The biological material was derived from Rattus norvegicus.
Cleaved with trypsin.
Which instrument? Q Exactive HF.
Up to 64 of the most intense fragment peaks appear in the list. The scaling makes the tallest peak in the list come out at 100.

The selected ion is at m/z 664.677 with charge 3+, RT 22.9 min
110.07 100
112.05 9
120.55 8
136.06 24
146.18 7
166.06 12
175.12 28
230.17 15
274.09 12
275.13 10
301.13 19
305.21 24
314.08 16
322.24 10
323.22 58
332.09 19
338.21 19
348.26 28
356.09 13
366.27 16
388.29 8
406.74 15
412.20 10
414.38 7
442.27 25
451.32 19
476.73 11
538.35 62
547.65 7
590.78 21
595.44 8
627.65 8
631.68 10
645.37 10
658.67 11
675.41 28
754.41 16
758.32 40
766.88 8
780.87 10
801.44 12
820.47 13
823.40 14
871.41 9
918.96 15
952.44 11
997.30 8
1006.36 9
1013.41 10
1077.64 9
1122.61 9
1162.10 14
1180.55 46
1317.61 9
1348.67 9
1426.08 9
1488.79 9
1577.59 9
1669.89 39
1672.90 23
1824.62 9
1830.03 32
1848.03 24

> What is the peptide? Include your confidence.
[+304.2071]-HHEDEIDHHSK[+304.2071]
How sure: firm, 99%

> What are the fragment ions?
- immonium H, 110.07
- y2, 538.35
- b7, 1180.55
- y3, 675.41
- b1, 442.27
- intact tag, 305.21
- b7 2+, 590.78
- y1, 451.32
- y3 2+, 338.21
- y4 2+, 406.74
- b4, 823.40
- precursor-H2O 3+, 658.67
- b5, 952.44
- b5 2+, 476.73
- b4 2+, 412.20
- b8, 1317.61
- y10-H2O 2+, 766.88

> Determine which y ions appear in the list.
y1, y2, y3 and y4.

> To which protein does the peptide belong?
ATPase inhibitor, mitochondrial (Atp5if1, Q03344), residues 73 to 83; number of other genes with the same peptide: 1.

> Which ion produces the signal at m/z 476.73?
The ion at m/z 476.73 is b5 2+, corresponding to the first 5 residues (HHEDE), charge 2+.